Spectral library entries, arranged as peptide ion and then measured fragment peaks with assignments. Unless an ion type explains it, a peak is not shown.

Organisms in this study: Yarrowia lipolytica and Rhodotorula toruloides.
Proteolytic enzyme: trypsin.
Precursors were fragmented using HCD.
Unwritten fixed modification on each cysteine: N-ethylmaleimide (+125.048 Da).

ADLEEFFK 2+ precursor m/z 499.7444
	[120.080 117] [imm. F]
	[129.101 41] [y_1-H2O]
	[130.085 55] [y_1-NH3]
	[147.112 143] [y_1]
	[159.075 272] [a_2]
	[187.070 335] [b_2]
	[201.122 81] [int DL-CO]
	[215.138 66] [int LE-CO]
	[229.118 47] [int DL]
	[243.133 85] [int LE]
	[259.092 30] [int EE]
	[282.143 24] [b_3-H2O]
	[294.180 154] [y_2]
	[300.156 53] [b_3]
	[406.712 197] [y_6++]
	[411.191 25] [b_4-H2O]
	[441.248 155] [y_3]
	[552.276 50] [y_4-H2O]
	[570.291 445] [y_4]
	[681.325 117] [y_5-H2O]
	[699.334 792] [y_5]
	[812.418 1000] [y_6]
	[909.432 56] [y_7-H2O]
	[927.444 417] [y_7]
Estimated confidence: high

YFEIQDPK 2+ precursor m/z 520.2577
	[120.080 180] [imm. F]
	[129.102 41] [y_1-H2O]
	[130.086 14] [y_1-NH3]
	[136.075 726] [imm. Y]
	[147.112 44] [y_1]
	[215.139 23] [int EI-CO]
	[225.122 15] [int EI-H2O]
	[226.154 70] [y_2-H2O]
	[227.138 13] [y_2-NH3]
	[243.134 26] [int EI]
	[244.092 78] [int QD]
	[244.165 705] [y_2]
	[249.123 16] [int FE-CO]
	[277.118 57] [int FE]
	[283.144 880] [a_2]
	[311.139 279] [b_2]
	[357.176 53] [int IQD]
	[359.192 62] [y_3]
	[390.203 18] [int FEI]
	[438.727 22] [y_7++]
	[440.181 156] [b_3]
	[469.240 24] [y_4-H2O]
	[470.224 31] [y_4-NH3]
	[486.219 56] [int EIQD]
	[487.251 108] [y_4]
	[525.271 17] [a_4]
	[553.266 22] [b_4]
	[600.334 239] [y_5]
	[711.365 67] [y_6-H2O]
	[729.376 1000] [y_6]
	[779.328 10] [b_6-NH3]
	[796.352 29] [b_6]
	[876.443 374] [y_7]
Estimated confidence: high

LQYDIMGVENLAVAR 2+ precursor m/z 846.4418
	[175.117 309] [y_1]
	[225.121 125] [b_2-NH3]
	[242.149 497] [b_2]
	[392.181 110] [int YDI]
	[405.209 80] [b_3]
	[416.259 84] [y_4]
	[520.240 144] [b_4]
	[643.388 128] [y_6]
	[772.435 158] [y_7]
	[928.518 791] [y_9]
	[1059.558 1000] [y_10]
	[1172.639 299] [y_11]
	[1287.669 377] [y_12]
	[1450.735 681] [y_13]
Estimated confidence: high